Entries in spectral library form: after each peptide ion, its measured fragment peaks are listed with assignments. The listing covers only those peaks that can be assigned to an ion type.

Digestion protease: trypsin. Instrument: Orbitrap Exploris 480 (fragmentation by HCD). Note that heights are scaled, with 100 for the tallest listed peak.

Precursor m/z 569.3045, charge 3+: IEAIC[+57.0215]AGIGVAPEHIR
102.0549 35 immonium E
133.0428 20 immonium C(cam)
175.1186 30 y1+
199.1077 15 internal-PE-CO
215.1386 73 a2+
227.1019 25 internal-PE
228.1337 26 internal-GIG
243.1336 77 b2+
289.0958 25 internal-C[+57.0215]AG
314.1707 39 b3+
326.1817 32 y5++
651.3566 94 y5+
722.3922 65 y6+
821.4609 20 y7+
878.4838 100 y8+
1048.5890 35 y10+
1119.6302 18 y11+
Conf.: confident

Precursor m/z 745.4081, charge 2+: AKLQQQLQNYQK
129.1020 100 y1-H2O+
130.0863 12 y1-NH3+
136.0757 9 immonium Y
147.1126 29 y1+
200.1390 34 b2+
258.1440 15 y2-NH3+
275.1710 12 y2+
295.2121 10 b3-H2O+
313.2229 13 b3+
438.2348 10 y3+
552.2759 17 y4+
680.3373 18 y5+
709.8889 10 y11++
736.8919 35 precursor-NH3++
793.4238 21 y6+
810.4807 10 b7+
921.4818 20 y7+
938.5425 10 b8+
1032.5096 13 y8-NH3+
1049.5361 28 y8+
1052.5830 9 b9+
1160.5707 12 y9-NH3+
1177.5933 24 y9+
1215.6428 11 b10+
1290.6786 31 y10+
Conf.: confident